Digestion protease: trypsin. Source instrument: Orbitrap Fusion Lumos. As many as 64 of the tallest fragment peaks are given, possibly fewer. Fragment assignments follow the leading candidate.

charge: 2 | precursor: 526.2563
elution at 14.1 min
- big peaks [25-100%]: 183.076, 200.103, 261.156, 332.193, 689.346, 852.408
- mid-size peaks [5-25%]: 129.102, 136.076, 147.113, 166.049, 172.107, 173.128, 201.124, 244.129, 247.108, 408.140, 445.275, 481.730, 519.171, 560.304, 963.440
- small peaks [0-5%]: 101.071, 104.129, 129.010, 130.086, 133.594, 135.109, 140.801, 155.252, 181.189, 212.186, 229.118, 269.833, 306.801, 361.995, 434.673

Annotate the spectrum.
147.113 y1, 261.156 y2, 332.193 y3, 445.275 y4, 560.304 y5, 689.346 y6, 852.408 y7, 200.103 b2, 129.102 y1-18, 130.086 y1-17, 244.129 y2-17, 963.440 y8-17, 481.730 y8-18^2+, 183.076 b2-17, 172.107 a2, 201.124 internal-DI-28, 229.118 internal-DI, 408.140 internal-YED, 101.071 imm Q, 136.076 imm Y

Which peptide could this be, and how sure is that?
1. AQYEDIANK	very high

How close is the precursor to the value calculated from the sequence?
Theoretical m/z 526.2564; mass error -0.1 ppm.